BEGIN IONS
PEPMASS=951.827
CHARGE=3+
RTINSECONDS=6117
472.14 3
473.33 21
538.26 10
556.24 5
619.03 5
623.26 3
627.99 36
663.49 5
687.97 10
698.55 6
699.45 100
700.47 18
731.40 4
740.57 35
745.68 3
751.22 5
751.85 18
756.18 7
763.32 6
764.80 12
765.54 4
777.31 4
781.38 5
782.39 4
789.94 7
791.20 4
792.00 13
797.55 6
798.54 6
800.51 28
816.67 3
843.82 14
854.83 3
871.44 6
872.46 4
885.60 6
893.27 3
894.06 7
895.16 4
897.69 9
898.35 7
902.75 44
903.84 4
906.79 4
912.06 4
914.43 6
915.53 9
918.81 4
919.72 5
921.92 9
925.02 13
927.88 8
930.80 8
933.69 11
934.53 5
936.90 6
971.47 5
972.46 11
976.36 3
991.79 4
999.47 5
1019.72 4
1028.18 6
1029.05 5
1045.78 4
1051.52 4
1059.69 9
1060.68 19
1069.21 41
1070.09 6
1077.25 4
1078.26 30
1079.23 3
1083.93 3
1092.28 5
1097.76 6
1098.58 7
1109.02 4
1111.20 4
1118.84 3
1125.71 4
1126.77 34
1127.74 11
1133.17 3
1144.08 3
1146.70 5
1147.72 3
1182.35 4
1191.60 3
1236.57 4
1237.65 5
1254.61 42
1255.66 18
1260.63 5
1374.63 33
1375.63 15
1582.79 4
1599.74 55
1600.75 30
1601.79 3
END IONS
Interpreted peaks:
473.33  y2+
699.45  y4+
798.54  y5+
885.60  y6+
999.47  y7+
1254.61  y10+
627.99  y10++
740.57  y13++
797.55  y14++
897.69  y16++
871.44  b6+
972.46  b7+
1260.63  b10+
1374.63  b11+
687.97  b11++
764.80  b13++
1599.74  b14+
927.88  b17++
1078.26  b20++
1126.77  b21++
1237.65  y10-NH3+
1069.21  b20-H2O++
800.51  b14++ or b5+
700.47  y4+ 13C
872.46  b6+ 13C
1255.66  y10+ 13C
1375.63  b11+ 13C
1600.75  b14+ 13C
Sequence: [TMT6plex]-ELQAEATSSNNPGAPGTNSVPEPK[TMT6plex]
ID confidence: very high
Formula: C115[13C]8H199N31[15N]2O44
Explained intensity: 58%
Bond coverage: 13 of 23
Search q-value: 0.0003
Species: Mus musculus
Neutral mass: 2852.459 Da
Residues whose order the peaks leave open: E1-A6, S9-N10, P12-G13, P15-T17, P23-K24

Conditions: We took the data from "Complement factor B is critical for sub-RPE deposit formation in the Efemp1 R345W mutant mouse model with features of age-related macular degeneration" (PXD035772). Sample from Mus musculus. Protein digestion was performed with trypsin. Recorded with CID fragmentation (instrument: Orbitrap Fusion Lumos). MS2 resolution: low (0.5 m/z tolerance).